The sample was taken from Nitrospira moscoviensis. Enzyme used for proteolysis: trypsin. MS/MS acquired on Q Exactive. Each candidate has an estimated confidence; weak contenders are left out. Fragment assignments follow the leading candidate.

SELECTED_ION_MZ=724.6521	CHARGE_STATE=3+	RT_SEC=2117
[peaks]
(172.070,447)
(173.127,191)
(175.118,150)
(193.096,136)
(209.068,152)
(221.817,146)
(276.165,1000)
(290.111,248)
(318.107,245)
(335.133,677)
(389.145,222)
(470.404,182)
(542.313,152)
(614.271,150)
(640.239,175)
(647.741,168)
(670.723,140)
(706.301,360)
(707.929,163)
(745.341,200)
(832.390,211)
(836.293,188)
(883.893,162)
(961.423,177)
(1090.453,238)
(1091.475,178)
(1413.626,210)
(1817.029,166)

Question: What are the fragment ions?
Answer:
m/z 175.118: y1
m/z 276.165: y2
m/z 745.341: y7
m/z 961.423: y9
m/z 1090.453: y10
m/z 614.271: y11^2+
m/z 706.301: y13^2+
m/z 883.893: y17^2+
m/z 172.070: b2
m/z 335.133: b3
m/z 318.107: b3-NH3
m/z 389.145: b4-NH3

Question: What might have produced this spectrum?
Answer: NGYAAIGNPSHEESPAGEDTR, 99%

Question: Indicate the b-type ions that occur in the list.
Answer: b2 and b3.

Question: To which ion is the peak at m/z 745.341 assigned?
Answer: Peak at m/z 745.341, assigned y7: the last 7 residues (PAGEDTR), charge 1+.

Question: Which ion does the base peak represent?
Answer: That's y2 at m/z 276.165, in other words the last 2 residues (TR), charge 1+.

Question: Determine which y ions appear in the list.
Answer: y1, y2, y7, y9, y10, y11, y13 and y17.